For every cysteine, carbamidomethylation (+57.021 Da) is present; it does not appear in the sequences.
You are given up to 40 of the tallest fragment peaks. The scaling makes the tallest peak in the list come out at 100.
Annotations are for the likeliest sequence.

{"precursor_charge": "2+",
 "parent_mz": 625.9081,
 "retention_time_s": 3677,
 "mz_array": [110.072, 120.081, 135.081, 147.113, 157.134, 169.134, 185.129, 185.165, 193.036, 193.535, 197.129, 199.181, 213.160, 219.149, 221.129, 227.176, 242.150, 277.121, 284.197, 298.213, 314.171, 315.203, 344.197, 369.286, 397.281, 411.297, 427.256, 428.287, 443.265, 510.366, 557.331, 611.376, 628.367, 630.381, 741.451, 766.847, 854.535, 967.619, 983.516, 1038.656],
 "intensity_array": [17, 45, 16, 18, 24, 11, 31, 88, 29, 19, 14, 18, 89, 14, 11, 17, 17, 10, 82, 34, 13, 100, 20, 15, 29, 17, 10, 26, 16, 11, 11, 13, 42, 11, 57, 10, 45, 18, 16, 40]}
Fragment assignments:
ion	m/z
y1	147.113
internal LA-CO	157.134
internal LA	185.129
a2	185.165
internal LL-CO	199.181
b2	213.160
internal LL	227.176
b3	284.197
internal LAL	298.213
internal LAE	314.171
y3	315.203
a4	369.286
b4	397.281
internal LALL	411.297
internal LLAE	427.256
y4	428.287
b5	510.366
y5	557.331
y6	628.367
y7	741.451
y8	854.535
y9	967.619
y10	1038.656
What it could be:
  VLALLLAELPAK: firm
Modified residues: none; Monoisotopic mass: 1249.8010 Da; Bonds covered: 9 of 11; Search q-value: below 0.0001; Protein's organism: Cupriavidus necator; Neutral mass: 1249.802 Da; Order not shown by the fragments: V1-L2, P10-A11

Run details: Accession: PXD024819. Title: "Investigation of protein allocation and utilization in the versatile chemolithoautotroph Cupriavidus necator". The biological source of the sample is Cupriavidus necator H16. Conditions of this sample: strain: H16 (DSM 428); genome: GCA_000009285.2; material: whole cells; setting: chemostat steady state; medium: minimal medium, ammonium limitation (fructose carbon source); dilution rate: 0.25 per hour. The proteins were cleaved with trypsin. Precursors were fragmented using HCD; instrument: Q Exactive HF.